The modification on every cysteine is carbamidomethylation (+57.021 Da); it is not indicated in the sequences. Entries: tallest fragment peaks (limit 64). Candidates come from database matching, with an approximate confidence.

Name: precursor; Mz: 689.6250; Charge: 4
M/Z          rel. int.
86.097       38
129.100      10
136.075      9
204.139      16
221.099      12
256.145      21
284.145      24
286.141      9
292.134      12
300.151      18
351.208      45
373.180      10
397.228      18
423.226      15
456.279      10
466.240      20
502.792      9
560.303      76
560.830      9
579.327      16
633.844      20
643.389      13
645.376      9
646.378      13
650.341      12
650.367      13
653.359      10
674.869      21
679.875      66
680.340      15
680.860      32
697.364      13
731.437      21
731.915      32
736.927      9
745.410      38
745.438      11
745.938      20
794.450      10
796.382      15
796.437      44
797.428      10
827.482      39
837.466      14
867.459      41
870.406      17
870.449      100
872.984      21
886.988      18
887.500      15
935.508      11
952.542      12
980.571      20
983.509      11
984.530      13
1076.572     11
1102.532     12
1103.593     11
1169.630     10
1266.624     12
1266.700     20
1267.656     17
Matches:
  TRRPGEPPLDLGSIPWLGYALDFGK (confidence 0.90)
Mass error: +7.8 ppm
Matched intensity: 51%
Cleavages seen: 12 of 24
From protein: Prostacyclin synthase (PTGIS, Q16647)
Organism: Homo sapiens
Measured neutral mass: 2754.471 Da
Residues whose order the peaks leave open: T1-E6, P7-L9, L11-I14, G18-Y19, G24-K25
Identified fragments:
ion	m/z
imm L/I	86.097
imm Y	136.075
y2	204.139
internal-DLG	286.141
y3	351.208
b3-17	397.228
internal-PPLD	423.226
y4	466.240
b9^2+	502.792
b10^2+	560.303
y5	579.327
y11^2+	633.844
y6	650.341
b13-18^2+	679.875
b6-17	680.340
b6	697.364
b14^2+	745.410
y7-17	796.382
y16-18^2+	867.459
y8	870.449
b16^2+	886.988
y9	983.509
y10	1169.630
b23-18^2+	1267.656

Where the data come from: The analysed material came from Homo sapiens. Deep one-shot shotgun proteome profiling of an adult human dermal fibroblast cell line using a two-meter monolithic silica C18 capillary column without prefractionation. Triplicate measurements were merged to build a customised protein database for a project on iPS cells. Cleaved with trypsin. Spectrometer: TripleTOF 5600.